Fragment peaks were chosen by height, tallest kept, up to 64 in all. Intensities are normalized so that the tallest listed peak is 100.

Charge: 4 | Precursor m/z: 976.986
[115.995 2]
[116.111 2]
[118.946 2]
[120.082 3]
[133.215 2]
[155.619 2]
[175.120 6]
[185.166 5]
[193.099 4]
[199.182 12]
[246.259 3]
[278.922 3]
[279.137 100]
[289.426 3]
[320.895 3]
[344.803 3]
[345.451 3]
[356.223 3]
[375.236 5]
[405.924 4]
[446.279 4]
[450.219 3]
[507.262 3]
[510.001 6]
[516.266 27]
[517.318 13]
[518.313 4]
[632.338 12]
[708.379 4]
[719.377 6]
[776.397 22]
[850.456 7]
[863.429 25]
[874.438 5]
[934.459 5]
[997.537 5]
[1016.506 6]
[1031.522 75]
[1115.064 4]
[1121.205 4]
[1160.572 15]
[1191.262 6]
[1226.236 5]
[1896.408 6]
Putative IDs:
1. GTEEQKAKYLPKLASGEHIAAFC(cam)LTEPASGSDAASIR as its M+1 isotope (0.65)
2. GTEEQ(deam)KAKYLPKLASGEHIAAFC(cam)LTEPASGSDAASIR (0.25)
Species: Homo sapiens
Ion assignments (first sequence): 120.08 = imm. F, 175.12 = y_1, 375.24 = y_3, 446.28 = y_4, 507.26 = y_11-H2O++, 516.27 = y_11++, 517.32 = y_5, 632.34 = y_6, 719.38 = y_7, 776.40 = y_8, 863.43 = y_9, 934.46 = y_10, 1031.52 = y_11, 1160.57 = y_12

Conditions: Source species: Homo sapiens. The fragmentation method was HCD.